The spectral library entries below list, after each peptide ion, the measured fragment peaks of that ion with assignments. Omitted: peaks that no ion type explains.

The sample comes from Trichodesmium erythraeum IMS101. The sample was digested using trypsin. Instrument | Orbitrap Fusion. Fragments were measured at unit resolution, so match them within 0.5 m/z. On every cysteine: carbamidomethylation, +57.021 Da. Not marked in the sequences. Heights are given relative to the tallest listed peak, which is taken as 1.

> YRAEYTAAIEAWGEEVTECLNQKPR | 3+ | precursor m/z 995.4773
<pre>
1) [159.13]=0.61 "imm. W"
2) [272.16]=0.55 "y2"
3) [400.28]=0.16 "y3"
4) [458.20]=0.15 "y7 2+"
5) [463.69]=0.30 "b8 2+"
6) [520.22]=0.25 "b4"
7) [573.27]=0.23 "y9 2+"
8) [642.39]=0.27 "y5"
9) [741.83]=0.15 "b13 2+"
10) [755.34]=0.27 "y6"
11) [855.38]=0.34 "b7"
12) [856.34]=0.15 "b7 13C"
13) [915.46]=0.58 "y7"
14) [916.45]=0.22 "y7 13C"
15) [926.39]=0.82 "b8"
16) [927.38]=0.38 "b8 13C"
17) [1011.52]=0.22 "a9"
18) [1039.48]=0.48 "b9"
19) [1040.49]=0.22 "b9 13C"
20) [1044.45]=0.49 "y8"
21) [1140.55]=0.17 "a10"
22) [1145.51]=1.00 "y9"
23) [1146.48]=0.55 "y9 13C"
24) [1168.48]=0.70 "b10"
25) [1169.47]=0.40 "b10 13C"
26) [1211.50]=0.25 "a11"
27) [1239.55]=0.78 "b11"
28) [1240.48]=0.37 "b11 13C"
29) [1244.57]=0.48 "y10"
30) [1245.54]=0.22 "y10 13C"
31) [1373.58]=0.24 "y11"
32) [1374.62]=0.16 "y11 13C"
33) [1425.65]=0.19 "b12"
34) [1426.59]=0.15 "b12 13C"
35) [1559.67]=0.49 "y13"
36) [1560.71]=0.34 "y13 13C"
</pre>
Est. probability: 0.99